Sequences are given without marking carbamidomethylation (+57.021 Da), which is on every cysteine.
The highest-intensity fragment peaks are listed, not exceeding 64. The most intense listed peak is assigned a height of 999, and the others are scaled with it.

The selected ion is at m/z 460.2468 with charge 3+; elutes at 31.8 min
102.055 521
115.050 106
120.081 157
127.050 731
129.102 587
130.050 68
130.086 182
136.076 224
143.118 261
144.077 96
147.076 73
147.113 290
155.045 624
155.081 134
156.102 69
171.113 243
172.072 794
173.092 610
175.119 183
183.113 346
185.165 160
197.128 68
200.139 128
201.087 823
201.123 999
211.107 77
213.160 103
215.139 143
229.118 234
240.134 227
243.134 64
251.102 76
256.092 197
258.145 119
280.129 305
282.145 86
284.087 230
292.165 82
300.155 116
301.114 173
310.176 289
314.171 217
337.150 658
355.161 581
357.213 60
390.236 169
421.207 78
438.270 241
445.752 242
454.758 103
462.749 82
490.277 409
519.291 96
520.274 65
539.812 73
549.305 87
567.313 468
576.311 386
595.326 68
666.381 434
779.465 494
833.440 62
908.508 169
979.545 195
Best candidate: GNEVAELVEKYK
Conf.: 99%
Modifications: none
Molecular formula: C61H99N15O21
Theoretical neutral mass: 1377.7140 Da
Explained intensity: 48%
From protein: D-3-phosphoglycerate dehydrogenase (Cthe_3035, A3DJV2)
Protein's organism: Acetivibrio thermocellus
Measured neutral mass: 1377.719 Da
Fragment assignments:
| m/z | ion |
|---|---|
| 102.055 | imm E |
| 129.102 | y_1-18 |
| 130.086 | y_1-17 |
| 136.076 | imm Y |
| 144.077 | a_2 |
| 147.076 | y_2-17^2 |
| 147.113 | y_1 |
| 155.045 | b_2-17 |
| 172.072 | b_2 |
| 282.145 | EVA-18 internal |
| 284.087 | b_3-17 |
| 292.165 | y_2-18 |
| 300.155 | EVA internal |
| 301.114 | b_3 |
| 310.176 | y_2 |
| 314.171 | AEL internal |
| 357.213 | VEK internal |
| 390.236 | y_6^2 |
| 421.207 | EKY internal |
| 438.270 | y_3 |
| 445.752 | y_7-18^2 |
| 454.758 | y_7^2 |
| 490.277 | y_8^2 |
| 520.274 | VEKY internal |
| 539.812 | y_9^2 |
| 549.305 | y_4-18 |
| 567.313 | y_4 |
| 595.326 | y_10-18^2 |
| 666.381 | y_5 |
| 779.465 | y_6 |
| 908.508 | y_7 |
| 979.545 | y_8 |

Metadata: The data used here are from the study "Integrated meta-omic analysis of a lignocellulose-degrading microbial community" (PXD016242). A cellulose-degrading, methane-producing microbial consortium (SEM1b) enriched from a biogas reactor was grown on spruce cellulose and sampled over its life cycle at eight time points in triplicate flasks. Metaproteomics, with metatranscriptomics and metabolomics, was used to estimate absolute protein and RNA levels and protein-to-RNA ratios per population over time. The sample: organism: SEM1b microbial consortium (Ruminiclostridium thermocellum, Coprothermobacter proteolyticus, Methanothermobacter thermautotrophicus and others); material: cells from culture; medium: spruce cellulose medium; time: 23 h. The proteins had been digested by trypsin. The mass spectrometer used was Q Exactive, with HCD as the fragmentation method.